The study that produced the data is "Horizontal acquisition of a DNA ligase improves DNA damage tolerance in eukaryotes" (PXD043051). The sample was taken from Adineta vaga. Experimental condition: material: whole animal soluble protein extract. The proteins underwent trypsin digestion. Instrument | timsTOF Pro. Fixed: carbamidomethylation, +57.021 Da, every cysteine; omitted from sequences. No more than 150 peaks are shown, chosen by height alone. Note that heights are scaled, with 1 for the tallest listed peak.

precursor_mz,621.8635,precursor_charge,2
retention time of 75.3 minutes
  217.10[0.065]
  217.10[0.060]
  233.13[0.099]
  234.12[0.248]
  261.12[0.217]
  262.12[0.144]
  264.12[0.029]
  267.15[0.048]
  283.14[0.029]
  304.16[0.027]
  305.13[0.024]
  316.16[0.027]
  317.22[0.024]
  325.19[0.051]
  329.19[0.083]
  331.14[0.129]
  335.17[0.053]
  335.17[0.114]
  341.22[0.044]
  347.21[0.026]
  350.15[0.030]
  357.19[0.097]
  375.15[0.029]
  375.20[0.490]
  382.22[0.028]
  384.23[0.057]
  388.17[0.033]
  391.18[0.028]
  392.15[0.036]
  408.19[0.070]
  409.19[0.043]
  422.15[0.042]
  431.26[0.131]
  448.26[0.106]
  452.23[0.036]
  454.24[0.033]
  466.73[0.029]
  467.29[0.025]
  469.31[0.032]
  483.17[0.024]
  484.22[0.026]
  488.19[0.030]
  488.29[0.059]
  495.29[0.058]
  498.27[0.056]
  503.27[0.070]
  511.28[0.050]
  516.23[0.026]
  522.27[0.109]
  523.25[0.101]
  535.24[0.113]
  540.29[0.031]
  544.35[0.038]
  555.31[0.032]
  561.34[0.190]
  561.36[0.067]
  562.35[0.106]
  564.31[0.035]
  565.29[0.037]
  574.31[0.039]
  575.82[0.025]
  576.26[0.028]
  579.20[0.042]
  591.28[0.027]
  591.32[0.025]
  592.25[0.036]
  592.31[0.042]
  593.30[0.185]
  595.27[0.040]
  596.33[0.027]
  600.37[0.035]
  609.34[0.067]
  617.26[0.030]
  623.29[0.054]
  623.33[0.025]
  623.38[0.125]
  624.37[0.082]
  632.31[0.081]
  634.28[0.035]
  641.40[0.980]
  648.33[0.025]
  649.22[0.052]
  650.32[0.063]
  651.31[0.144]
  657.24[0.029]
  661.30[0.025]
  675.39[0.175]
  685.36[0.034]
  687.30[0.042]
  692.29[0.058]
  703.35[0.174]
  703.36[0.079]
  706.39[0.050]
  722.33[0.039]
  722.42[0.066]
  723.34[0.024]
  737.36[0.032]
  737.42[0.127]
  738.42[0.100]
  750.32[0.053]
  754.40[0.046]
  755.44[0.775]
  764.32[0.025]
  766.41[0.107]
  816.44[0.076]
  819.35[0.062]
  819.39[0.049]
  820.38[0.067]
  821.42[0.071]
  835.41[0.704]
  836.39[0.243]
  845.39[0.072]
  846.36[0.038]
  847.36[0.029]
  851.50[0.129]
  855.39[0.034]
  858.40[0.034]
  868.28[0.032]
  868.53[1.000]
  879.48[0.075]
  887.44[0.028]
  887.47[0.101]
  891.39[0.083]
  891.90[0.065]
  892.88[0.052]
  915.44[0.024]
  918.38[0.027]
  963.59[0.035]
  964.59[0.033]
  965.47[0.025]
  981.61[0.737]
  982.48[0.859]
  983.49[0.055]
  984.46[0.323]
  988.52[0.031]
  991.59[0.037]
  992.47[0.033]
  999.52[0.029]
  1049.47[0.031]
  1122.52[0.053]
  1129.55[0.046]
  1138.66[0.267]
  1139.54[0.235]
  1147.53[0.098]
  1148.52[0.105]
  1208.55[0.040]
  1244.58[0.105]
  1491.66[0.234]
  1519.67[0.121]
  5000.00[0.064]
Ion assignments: 868.53 is y8, 641.40 is y6, 755.44 is y7, 981.61 is y9, 375.20 is b3, 234.12 is a2, 431.26 is y4, 851.50 is y8-17, 357.19 is b3-18, 488.29 is b4, 495.29 is int PLNGL, 325.19 is int LNP, 341.22 is int LLN, 544.35 is y5, 347.21 is a3, 317.22 is y3
Shortlist:
1. NFLLNPLNGLK, almost certain, 99%
PTMs: none
Formula: C58H95N15O15
Calculated monoisotopic mass: 1241.7132 Da
Precursor mass error: -0.6 ppm
Intensity explained: 32%
Backbone bonds with an ion: 7 of 10
Precursor neutral mass: 1241.712 Da
Stretches of unproven order: N1-F2, G9-K11